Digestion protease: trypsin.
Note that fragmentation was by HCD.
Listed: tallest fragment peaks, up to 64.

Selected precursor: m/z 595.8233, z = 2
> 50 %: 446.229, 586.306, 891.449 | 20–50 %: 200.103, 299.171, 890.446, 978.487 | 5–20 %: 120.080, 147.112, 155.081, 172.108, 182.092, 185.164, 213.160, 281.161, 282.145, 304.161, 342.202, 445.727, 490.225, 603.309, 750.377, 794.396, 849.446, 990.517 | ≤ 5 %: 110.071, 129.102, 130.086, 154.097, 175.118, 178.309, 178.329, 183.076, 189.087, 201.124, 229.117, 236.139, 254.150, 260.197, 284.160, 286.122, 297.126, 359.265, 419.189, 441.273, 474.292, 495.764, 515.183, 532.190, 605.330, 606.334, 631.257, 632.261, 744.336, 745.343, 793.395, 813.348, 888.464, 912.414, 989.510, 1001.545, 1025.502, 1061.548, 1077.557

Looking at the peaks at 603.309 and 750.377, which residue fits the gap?
The gap comes to 147.068. The residue that fits is phenylalanine (F), residue mass 147.068.

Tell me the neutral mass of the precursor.
Subtract 1.00728 from the m/z and multiply the result by 2: 1189.632 Da.

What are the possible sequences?
LVEVFLADER
Estimated confidence: confident, 99%
Other possibilities: none found

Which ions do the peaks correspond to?
175.12 [y1], 304.16 [y2], 419.19 [y3], 490.23 [y4], 603.31 [y5], 750.38 [y6], 849.45 [y7], 978.49 [y8], 1077.56 [y9], 213.16 [b2], 342.20 [b3], 441.27 [b4], 185.16 [a2], 120.08 [imm(F)]
Probable co-eluting peptide: QAVPGMMDVLK (2+), giving 147.11 [y1], 200.10 [b2], 260.20 [y2], 299.17 [b3], 359.27 [y3], 474.29 [y4], 605.33 [y5], 793.40 [y7], 890.45 [y8], 989.51 [y9]